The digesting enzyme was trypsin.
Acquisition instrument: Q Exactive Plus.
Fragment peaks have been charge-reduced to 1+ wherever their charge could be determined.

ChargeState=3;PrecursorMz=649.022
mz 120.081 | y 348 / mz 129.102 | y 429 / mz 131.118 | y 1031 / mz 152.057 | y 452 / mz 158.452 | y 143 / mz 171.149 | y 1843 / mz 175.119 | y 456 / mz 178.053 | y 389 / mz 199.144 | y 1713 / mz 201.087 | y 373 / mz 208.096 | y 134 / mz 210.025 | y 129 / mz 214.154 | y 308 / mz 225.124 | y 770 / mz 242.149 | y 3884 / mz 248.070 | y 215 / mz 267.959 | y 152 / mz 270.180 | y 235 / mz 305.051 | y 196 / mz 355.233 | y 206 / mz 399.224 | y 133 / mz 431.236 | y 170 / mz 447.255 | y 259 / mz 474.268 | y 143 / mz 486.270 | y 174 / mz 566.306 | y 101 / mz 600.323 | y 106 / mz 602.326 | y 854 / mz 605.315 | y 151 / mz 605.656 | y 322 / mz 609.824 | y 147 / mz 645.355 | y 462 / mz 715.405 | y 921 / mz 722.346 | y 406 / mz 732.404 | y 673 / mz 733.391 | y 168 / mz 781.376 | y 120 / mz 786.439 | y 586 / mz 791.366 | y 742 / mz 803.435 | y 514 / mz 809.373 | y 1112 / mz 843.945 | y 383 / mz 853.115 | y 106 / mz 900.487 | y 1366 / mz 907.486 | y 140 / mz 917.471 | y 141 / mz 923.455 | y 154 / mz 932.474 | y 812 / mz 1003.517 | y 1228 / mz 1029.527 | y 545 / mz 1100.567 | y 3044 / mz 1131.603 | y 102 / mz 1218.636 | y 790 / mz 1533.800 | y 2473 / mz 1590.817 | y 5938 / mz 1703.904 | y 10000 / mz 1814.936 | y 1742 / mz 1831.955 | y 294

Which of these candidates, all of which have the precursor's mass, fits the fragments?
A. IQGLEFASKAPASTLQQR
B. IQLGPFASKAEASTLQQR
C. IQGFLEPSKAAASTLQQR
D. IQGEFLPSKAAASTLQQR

B; IQLGPFASKAEASTLQQR.

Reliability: 0.99
Identified fragments: [(120.081, "imm. F"), (175.119, "y1"), (201.087, "internal-AE"), (214.154, "a2"), (225.124, "b2-NH3"), (242.149, "b2"), (355.233, "b3"), (431.236, "y3"), (566.306, "y10^2"), (602.326, "internal-PFASKA"), (609.824, "y11^2"), (645.355, "y5"), (732.404, "y6"), (803.435, "y7"), (843.945, "y16-NH3^2"), (907.486, "y17-H2O^2"), (932.474, "y8"), (1003.517, "y9"), (1131.603, "y10"), (1218.636, "y11"), (1533.800, "y14"), (1590.817, "y15"), (1703.904, "y16"), (1814.936, "y17-NH3"), (1831.955, "y17")]